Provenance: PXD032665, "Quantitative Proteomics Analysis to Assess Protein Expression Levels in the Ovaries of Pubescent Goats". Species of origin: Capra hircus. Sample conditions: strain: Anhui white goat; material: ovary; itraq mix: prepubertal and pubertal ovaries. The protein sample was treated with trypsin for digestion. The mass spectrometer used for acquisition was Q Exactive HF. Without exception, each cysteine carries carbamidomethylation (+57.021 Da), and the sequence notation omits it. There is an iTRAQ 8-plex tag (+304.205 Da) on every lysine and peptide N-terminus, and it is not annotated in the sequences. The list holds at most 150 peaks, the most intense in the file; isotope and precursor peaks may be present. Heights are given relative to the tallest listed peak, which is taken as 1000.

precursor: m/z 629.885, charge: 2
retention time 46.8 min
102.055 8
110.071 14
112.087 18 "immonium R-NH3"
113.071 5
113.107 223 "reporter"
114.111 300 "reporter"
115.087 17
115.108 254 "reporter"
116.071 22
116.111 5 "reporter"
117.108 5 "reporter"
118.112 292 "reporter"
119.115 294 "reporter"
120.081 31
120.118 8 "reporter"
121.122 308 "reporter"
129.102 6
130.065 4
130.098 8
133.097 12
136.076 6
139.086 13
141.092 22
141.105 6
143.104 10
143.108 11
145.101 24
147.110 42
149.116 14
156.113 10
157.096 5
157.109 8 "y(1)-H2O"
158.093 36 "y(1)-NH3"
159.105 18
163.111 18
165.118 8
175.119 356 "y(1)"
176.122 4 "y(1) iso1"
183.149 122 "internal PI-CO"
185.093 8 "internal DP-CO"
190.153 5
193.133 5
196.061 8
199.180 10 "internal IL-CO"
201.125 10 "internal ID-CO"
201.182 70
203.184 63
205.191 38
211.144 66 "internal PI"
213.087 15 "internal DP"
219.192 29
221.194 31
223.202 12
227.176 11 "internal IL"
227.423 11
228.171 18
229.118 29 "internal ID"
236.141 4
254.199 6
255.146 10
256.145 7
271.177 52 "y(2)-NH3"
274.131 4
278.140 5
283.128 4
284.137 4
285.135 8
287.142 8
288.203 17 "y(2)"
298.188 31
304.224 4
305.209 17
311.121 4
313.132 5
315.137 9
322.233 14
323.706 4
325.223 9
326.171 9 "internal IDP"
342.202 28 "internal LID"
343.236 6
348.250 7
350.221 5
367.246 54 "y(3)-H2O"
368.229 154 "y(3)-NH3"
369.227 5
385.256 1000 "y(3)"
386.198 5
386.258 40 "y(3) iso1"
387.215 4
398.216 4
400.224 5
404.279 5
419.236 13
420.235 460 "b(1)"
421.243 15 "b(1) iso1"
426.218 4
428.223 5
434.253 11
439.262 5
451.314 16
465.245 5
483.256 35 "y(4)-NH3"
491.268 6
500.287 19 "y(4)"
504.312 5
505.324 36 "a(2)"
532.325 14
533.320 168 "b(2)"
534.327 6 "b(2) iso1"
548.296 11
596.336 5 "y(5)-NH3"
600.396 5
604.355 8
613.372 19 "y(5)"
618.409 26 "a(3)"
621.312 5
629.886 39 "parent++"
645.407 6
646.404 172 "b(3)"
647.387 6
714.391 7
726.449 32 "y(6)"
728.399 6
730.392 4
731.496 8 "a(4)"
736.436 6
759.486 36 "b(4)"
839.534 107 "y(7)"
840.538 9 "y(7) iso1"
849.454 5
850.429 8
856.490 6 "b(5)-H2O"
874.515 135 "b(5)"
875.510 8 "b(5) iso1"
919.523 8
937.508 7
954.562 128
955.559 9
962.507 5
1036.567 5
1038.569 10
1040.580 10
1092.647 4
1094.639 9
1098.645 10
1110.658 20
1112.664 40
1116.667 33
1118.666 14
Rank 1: DILIDPIR (confidence 99%)
Elemental formula: C50[13C]7H99N14[15N]O16
Share of listed intensity explained: 80%
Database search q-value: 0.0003
Neutral mass: 1257.755 Da
Order taken from the database: none